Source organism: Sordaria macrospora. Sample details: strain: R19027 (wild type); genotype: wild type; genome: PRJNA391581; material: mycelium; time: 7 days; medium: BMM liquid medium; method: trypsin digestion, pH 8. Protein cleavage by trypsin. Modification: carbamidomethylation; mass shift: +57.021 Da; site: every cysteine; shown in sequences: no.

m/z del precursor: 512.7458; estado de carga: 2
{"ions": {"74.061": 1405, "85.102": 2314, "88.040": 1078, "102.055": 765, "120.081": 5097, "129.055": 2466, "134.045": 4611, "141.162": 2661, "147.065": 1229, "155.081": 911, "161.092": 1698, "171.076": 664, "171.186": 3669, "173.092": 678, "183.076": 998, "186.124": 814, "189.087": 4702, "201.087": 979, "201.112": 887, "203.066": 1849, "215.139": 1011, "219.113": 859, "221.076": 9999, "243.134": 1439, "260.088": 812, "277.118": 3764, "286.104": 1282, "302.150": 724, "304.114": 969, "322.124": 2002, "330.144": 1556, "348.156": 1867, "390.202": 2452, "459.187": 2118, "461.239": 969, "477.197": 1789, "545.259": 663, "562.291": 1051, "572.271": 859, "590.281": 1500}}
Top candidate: EAFELITSD (99%)
Elemental formula: C45H69N9O18; Calculated mass: 1023.4761 Da; Mass error: +1.0 ppm; Explained intensity: 76%; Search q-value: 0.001; Protein: Succinate--CoA ligase [ADP-forming] subunit beta, mitochondrial (SMACR_00014, A0A8S8ZFW9); Location: 343-351; Protein's organism: Sordaria macrospora; Observed mass: 1023.477 Da
Fragment ions:
221.076	y2
120.081	imm F
189.087	int(TS)
134.045	y1
277.118	int(FE)
390.202	int(FEL)
459.187	b4-H2O
322.124	y3
348.156	b3
203.066	y2-H2O
477.197	b4
161.092	int(TS-CO)
330.144	b3-H2O
590.281	b5
243.134	int(EL)
74.061	imm T
88.040	imm D
562.291	a5
215.139	int(IT)
183.076	b2-H2O
201.087	b2
304.114	y3-H2O
461.239	int(AFEL)
572.271	b5-H2O
219.113	int(AF)
102.055	a1
173.092	a2
171.076	int(TS-H2O)